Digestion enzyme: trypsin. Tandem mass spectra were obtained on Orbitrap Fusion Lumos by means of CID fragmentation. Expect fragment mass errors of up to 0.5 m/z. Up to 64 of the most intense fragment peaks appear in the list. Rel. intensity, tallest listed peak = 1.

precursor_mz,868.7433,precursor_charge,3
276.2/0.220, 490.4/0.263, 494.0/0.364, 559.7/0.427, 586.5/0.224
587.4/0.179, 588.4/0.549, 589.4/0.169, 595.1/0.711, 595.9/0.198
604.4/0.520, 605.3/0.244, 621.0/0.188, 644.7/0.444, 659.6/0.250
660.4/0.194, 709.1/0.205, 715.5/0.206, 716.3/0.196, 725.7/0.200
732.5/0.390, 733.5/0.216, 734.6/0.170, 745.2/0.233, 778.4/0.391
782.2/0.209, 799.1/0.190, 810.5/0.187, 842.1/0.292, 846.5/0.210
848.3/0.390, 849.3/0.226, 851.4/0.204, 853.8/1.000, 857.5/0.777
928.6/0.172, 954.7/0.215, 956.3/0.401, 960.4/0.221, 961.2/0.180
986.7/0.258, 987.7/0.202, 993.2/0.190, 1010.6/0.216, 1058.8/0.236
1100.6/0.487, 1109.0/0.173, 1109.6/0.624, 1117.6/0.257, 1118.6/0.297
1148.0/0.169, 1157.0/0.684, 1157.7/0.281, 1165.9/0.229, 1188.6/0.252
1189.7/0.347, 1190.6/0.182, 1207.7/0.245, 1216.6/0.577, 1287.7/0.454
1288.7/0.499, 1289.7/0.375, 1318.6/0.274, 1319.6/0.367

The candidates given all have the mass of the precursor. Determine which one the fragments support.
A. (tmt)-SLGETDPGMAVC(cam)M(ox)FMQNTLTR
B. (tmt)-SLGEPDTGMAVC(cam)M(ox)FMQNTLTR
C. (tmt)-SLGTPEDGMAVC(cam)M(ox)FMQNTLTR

C: (tmt)-SLGTPEDGMAVC(cam)M(ox)FMQNTLTR. Tally of matched b and y ions: 12 for A, 12 for B and 14 for C.

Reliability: very strong
Labelled peaks: {"b10²⁺": 595.1, "b4": 588.4, "y5": 604.4, "b11": 1287.7, "b11²⁺": 644.7, "y6": 732.5, "b8²⁺": 494.0, "y9": 1157.7, "y4": 490.4, "b8": 986.7, "b9": 1117.6, "b10": 1188.6, "y10²⁺": 659.6, "y5 isotope": 605.3, "y16²⁺": 960.4, "y2": 276.2, "y6 isotope": 733.5, "y8": 1010.6, "y7-NH3": 846.5, "b12-H2O²⁺ or y6-NH3": 715.5, "y11²⁺": 709.1, "b8 isotope": 987.7, "b4 isotope": 589.4}